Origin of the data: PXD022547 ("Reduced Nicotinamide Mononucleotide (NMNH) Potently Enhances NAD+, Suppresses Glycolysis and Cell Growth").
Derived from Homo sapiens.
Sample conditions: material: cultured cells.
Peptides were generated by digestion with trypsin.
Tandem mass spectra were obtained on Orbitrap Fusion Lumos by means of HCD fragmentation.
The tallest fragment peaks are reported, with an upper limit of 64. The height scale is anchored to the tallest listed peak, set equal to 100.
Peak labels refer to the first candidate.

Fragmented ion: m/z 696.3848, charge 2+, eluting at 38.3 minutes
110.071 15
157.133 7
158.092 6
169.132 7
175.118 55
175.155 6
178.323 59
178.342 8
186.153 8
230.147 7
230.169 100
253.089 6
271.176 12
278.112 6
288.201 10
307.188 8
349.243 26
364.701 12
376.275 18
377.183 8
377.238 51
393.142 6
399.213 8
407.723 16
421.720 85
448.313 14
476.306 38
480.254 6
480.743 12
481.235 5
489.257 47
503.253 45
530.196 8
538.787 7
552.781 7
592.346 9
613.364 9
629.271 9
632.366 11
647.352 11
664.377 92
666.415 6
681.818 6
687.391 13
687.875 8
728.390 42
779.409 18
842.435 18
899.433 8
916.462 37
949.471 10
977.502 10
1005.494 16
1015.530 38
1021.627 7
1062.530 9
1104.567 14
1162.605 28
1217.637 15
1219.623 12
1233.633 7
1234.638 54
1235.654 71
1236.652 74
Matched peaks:
y1 +R: 175.118
y2 +I: 288.201
y5 +NYV: 664.377
y6 +D: 779.409
y7 +H: 916.462
y8 +V: 1015.530
b1 +(tmt)-F: 377.238
b2 +V: 476.306
b3 +H: 613.364
b4 +D: 728.390
b4++: 364.701
b5 +N: 842.435
b5++: 421.720
b6 +Y: 1005.494
b6++: 503.253
b7 +V: 1104.567
b7++: 552.781
y1-NH3: 158.092
y2-NH3: 271.176
y5-NH3: 647.352
y7-NH3: 899.433
a1: 349.243
a2: 448.313
a6: 977.502
parent-NH3++: 687.875
int. NY: 278.112
int. NYV: 377.183
int. DNY: 393.142
int. HDNY: 530.196
Imm-H: 110.071
cleaved tag: 230.169
Peptide: (tmt)-FVHDNYVIR
How sure: confident
Elemental formula: C62[13C]4H99N16[15N]O16
Error: -0.7 ppm
Bonds covered: 8 of 8
From protein: Carbamoyl-phosphate synthase [ammonia], mitochondrial (CPS1, P31327)
Residues: 1445-1453
Taxon: Homo sapiens
Observed mass: 1390.755 Da